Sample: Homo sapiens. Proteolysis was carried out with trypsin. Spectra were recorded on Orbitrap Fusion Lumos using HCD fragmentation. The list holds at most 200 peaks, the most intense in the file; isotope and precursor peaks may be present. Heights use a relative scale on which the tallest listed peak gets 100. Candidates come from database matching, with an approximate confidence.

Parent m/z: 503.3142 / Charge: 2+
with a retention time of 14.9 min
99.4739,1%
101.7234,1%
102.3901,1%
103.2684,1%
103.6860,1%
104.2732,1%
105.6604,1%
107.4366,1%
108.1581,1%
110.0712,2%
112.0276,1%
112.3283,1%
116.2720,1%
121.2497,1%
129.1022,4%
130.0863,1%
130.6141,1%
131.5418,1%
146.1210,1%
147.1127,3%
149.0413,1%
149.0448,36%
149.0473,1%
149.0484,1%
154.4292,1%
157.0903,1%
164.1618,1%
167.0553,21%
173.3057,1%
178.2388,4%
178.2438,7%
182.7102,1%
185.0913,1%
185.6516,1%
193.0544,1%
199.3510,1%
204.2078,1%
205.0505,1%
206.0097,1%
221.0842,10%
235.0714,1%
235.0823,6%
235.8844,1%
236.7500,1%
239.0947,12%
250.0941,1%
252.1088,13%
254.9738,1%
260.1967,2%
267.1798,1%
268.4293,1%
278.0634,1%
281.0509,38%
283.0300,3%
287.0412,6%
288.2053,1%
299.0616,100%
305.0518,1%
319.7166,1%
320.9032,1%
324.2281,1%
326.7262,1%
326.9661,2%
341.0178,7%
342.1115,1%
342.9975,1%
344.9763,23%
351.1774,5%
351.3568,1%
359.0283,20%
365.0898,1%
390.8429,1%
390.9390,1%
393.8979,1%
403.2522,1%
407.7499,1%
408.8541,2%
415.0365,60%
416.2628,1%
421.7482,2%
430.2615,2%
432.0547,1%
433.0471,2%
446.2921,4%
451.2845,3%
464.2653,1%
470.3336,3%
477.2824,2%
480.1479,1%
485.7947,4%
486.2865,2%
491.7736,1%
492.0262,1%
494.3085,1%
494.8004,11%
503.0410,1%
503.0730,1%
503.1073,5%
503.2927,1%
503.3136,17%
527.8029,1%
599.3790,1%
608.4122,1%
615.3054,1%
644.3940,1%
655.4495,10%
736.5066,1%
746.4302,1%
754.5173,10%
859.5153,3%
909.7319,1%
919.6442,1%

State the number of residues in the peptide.
9 residues in total.

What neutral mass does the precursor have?
In daltons, 1004.614, from (m/z − 1.00728) × 2.

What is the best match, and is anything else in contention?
{"NHVGKPLLK": "99%"}

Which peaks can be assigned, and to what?
147.1127: y1, 260.1967: y2, 470.3336: y4, 655.4495: y6, 754.5173: y7, 446.2921: y8++, 252.1088: b2, 351.1774: b3, 746.4302: b7, 859.5153: b8, 430.2615: b8++, 129.1022: y1-H2O, 130.0863: y1-NH3, 319.7166: y6-NH3++, 235.0823: b2-NH3, 421.7482: b8-NH3++, 494.3085: p-H2O++, 494.8004: p-NH3++, 503.3136: p++, 110.0712: immonium H

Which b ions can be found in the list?
b2, b3, b7 and b8.

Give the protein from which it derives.
Protein FAM98A (FAM98A, Q8NCA5), residues 185 to 193; it is shared, with other genes numbering 1.